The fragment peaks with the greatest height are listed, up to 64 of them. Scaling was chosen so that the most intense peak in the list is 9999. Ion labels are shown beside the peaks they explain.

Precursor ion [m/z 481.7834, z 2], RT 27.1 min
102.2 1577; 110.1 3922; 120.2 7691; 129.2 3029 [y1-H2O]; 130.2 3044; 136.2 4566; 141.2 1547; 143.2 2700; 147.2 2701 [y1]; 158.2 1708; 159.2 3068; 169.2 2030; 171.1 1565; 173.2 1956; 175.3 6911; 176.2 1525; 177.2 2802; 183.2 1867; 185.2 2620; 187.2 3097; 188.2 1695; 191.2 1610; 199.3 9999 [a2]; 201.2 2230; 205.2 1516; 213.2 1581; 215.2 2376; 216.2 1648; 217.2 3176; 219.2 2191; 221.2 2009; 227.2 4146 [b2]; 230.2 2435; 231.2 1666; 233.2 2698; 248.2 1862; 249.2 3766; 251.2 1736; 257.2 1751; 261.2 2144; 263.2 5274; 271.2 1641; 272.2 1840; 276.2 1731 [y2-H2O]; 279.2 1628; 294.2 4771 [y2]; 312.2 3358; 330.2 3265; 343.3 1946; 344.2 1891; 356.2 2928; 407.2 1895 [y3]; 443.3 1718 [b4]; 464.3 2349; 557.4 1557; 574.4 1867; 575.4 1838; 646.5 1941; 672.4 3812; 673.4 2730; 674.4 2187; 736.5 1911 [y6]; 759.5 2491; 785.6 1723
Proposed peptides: {"ILDTLLM(ox)K": "90%"}
Modified residues: oxidation on M7
Molecular formula: C43H79N9O13S
Calculated mass: 961.5518 Da
Protein: Adipocyte plasma membrane-associated protein (LOC552536, A0A7M7GAJ0)
Protein positions: 361-368
Organism: Apis mellifera
Observed mass: 961.552 Da
Stretches of unproven order: D3-T4

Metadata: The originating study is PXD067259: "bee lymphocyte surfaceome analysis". Organism(s): Apis mellifera. The sample: material: hemocytes; extract: cell-surface tryptic shaving peptides. Proteins were proteolysed with trypsin. Instrument used: Orbitrap Exploris 240. Fragmentation used: HCD. The fragment scans are low resolution (about ±0.5 m/z).